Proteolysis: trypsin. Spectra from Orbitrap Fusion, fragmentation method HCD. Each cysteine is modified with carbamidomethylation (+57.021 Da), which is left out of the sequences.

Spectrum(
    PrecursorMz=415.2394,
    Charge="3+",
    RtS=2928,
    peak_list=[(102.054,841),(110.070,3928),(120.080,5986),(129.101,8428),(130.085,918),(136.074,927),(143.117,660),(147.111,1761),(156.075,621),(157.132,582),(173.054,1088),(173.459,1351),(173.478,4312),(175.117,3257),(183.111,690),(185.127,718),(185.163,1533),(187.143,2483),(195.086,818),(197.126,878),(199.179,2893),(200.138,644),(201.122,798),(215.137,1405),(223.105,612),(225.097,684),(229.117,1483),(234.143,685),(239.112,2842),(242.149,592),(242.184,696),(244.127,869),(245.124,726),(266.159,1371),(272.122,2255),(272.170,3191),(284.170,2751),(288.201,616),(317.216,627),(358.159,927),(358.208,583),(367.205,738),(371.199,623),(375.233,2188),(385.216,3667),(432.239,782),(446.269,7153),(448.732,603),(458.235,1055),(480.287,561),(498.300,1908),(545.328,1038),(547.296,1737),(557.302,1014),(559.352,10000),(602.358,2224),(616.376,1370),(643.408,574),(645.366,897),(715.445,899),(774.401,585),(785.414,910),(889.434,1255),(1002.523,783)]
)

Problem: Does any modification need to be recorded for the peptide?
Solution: No modifications to list.

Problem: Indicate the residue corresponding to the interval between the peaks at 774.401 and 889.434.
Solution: Taking the difference yields 115.033, in agreement with aspartate (D), residue mass 115.027.

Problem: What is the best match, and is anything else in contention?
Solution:
1. IKLDEFITHK: 0.99

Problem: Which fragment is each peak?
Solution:
102.054 → immonium E
110.070 → immonium H
120.080 → immonium F
129.101 → y(1)-H2O
130.085 → y(1)-NH3
147.111 → y(1)
242.184 → b(2)
266.159 → y(2)-H2O
284.170 → y(2)
358.159 → internal-LDE
367.205 → y(3)-H2O
385.216 → y(3)
480.287 → y(4)-H2O
498.300 → y(4)
557.302 → y(9)-NH3^2
645.366 → y(5)
774.401 → y(6)
889.434 → y(7)
1002.523 → y(8)

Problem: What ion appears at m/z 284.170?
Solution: You are looking at y(2) at m/z 284.170, which corresponds to the last 2 residues (HK), charge 1+.